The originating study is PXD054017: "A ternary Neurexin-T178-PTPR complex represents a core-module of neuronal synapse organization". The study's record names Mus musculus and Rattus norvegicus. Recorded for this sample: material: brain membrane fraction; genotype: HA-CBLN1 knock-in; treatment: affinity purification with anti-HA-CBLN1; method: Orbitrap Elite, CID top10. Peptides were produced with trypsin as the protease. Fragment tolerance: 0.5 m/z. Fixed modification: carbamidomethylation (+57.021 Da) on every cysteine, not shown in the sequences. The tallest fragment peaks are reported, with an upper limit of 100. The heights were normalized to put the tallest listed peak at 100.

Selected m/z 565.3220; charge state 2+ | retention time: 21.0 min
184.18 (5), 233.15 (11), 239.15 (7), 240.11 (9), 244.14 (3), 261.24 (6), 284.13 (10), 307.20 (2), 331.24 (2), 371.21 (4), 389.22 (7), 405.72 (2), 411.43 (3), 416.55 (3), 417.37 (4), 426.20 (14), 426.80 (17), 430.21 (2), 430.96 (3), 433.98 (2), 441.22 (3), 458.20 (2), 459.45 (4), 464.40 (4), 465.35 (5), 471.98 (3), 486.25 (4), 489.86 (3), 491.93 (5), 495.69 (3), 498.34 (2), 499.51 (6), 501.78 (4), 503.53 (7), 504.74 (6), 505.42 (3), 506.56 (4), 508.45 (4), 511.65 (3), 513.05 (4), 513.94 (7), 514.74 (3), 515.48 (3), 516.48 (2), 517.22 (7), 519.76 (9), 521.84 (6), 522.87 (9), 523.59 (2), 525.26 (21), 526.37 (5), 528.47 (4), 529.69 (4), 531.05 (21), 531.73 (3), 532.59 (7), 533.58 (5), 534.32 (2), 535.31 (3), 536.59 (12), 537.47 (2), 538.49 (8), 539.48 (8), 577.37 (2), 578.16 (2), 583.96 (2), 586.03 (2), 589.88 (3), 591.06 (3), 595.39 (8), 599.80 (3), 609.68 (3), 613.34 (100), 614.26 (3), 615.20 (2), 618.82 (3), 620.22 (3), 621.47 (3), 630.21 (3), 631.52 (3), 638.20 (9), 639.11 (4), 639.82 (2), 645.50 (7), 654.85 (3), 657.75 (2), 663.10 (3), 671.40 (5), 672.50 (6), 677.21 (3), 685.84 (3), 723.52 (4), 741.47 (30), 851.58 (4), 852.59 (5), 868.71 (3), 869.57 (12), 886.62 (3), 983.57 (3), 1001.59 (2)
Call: FLQKPGQSPK - 99%
PTMs: none | Formula: C52H84N14O14 | Calculated mass: 1128.6291 Da | Matched intensity: 32% | Backbone bonds with an ion: 7 of 9 | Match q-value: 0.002 | Taxon: Mus musculus | Precursor neutral mass: 1128.629 Da | Peptide ends: one end was not made by the enzyme
Labelled peaks: 233.15 -> a2, 244.14 -> y2, 261.24 -> b2, 331.24 -> y3, 389.22 -> b3, 426.20 -> y8-H2O++, 441.22 -> y4-H2O, 613.34 -> y6, 671.40 -> b6, 741.47 -> y7, 869.57 -> y8, 983.57 -> b9